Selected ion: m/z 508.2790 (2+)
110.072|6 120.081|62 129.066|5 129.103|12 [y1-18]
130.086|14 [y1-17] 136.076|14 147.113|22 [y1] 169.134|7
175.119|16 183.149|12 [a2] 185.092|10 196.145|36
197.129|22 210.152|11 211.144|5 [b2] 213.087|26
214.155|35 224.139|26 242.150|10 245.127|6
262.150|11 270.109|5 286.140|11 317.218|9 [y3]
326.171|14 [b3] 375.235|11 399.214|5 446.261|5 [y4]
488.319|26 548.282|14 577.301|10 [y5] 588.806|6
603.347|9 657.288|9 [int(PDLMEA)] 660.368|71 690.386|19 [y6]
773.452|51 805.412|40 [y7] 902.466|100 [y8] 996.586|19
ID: LPDLMEAVK
Estimated probability: 0.99
Modified residues: none
Mass error: +1.5 ppm
Explained intensity: 34%
Backbone bonds with an ion: 7 of 8
Taxon: Bacillus subtilis
Neutral mass: 1014.543 Da
Order taken from the database: A7-V8

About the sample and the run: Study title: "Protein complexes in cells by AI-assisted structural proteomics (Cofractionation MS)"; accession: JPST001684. Biological source: Bacillus subtilis subsp. subtilis str. 168. Experimental condition: strain: 168. The peptides come from proteins digested with trypsin. Acquired on Q Exactive.